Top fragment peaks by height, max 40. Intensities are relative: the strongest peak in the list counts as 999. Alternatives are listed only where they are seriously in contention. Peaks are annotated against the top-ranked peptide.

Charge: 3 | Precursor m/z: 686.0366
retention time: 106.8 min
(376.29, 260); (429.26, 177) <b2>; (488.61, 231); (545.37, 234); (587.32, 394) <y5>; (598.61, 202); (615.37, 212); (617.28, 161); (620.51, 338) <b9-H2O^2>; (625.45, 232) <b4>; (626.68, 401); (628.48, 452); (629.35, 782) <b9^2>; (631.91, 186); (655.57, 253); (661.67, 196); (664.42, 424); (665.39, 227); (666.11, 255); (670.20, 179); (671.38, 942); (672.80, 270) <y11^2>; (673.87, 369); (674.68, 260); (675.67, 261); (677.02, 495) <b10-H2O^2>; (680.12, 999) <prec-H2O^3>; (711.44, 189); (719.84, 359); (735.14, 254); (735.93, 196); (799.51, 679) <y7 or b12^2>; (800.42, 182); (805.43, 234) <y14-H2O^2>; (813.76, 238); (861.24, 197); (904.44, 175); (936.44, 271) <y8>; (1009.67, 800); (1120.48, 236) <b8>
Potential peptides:
1. [TMT6plex]-AQPVSC[Carbamidomethyl]FTHLVQANVR, 90%
Chemical formula: C87[13C]4H147N26[15N]O25S
Monoisotopic mass: 2055.0887 Da
Cleavages seen: 6 of 15
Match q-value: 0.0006
Protein match: Voltage-dependent calcium channel subunit alpha-2/delta-2 (CACNA2D2, Q9NY47)
Protein positions: 336-351
Protein's organism: Homo sapiens
Precursor neutral mass: 2055.088 Da
Order not fixed by the main ion series: A1-Q2, P3-V4, C6-T8, L10-V11, Q12-R16

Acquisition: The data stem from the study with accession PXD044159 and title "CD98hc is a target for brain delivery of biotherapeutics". Taxon: Homo sapiens. Protein cleavage by trypsin. Measured on Orbitrap Fusion (CID). Fragments were measured at unit resolution, so match them within 0.5 m/z.